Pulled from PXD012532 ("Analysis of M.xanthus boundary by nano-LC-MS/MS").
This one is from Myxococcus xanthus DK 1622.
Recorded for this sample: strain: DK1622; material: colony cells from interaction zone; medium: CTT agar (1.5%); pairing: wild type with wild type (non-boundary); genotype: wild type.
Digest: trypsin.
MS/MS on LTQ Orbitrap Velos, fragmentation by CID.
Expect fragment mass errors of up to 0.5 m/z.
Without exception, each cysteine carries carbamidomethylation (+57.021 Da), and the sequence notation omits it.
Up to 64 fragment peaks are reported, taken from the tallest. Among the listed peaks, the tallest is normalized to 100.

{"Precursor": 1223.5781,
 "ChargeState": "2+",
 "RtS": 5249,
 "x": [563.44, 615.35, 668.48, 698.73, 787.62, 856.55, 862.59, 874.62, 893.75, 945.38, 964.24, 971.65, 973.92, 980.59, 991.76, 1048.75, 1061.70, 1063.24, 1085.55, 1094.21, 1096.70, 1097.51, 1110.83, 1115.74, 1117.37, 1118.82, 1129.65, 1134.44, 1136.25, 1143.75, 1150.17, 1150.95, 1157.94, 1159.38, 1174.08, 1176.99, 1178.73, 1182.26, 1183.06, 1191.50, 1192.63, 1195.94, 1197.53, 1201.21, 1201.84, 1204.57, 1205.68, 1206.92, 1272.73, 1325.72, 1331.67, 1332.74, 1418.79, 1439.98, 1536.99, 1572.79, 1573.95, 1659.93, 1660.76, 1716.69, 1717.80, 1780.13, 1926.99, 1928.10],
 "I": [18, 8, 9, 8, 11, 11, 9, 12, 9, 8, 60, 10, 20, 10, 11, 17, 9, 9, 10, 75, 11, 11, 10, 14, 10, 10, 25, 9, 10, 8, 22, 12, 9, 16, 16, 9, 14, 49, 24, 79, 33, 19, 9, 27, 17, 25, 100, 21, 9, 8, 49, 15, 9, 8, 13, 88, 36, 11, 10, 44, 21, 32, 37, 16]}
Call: STAPYPIGSPGSPWGEAEVTTWR
Chance of being right: 99%
Monoisotopic mass: 2445.1601 Da | Error: -7.5 ppm | Matched intensity: 45% | Backbone bonds with an ion: 13 of 22 | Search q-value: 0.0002 | Protein: Peptidase M14 domain-containing protein (MXAN_5214, Q1D1V7) | Organism: Myxococcus xanthus | Stretches of unproven order: S1-T2, P4-Y5, P6-I7, P13-W14, A17-V19, T20-R23
Annotated peaks: y4 (563.44) | b8 (787.62) | b9-H2O (856.55) | y7 (862.59) | b9 (874.62) | y18 2+ (964.24) | b10 (971.65) | y8 (991.76) | y9 (1048.75) | y20 2+ (1094.21) | b12 (1115.74) | y21 2+ (1129.65) | y11 (1331.67) | y11 M+1 (1332.74) | y12 (1418.79) | y14 (1572.79) | y14 M+1 (1573.95) | y15 (1659.93) | y15 M+1 (1660.76) | y16 (1716.69) | y16 M+1 (1717.80) | y18 (1926.99) | y18 M+1 (1928.10)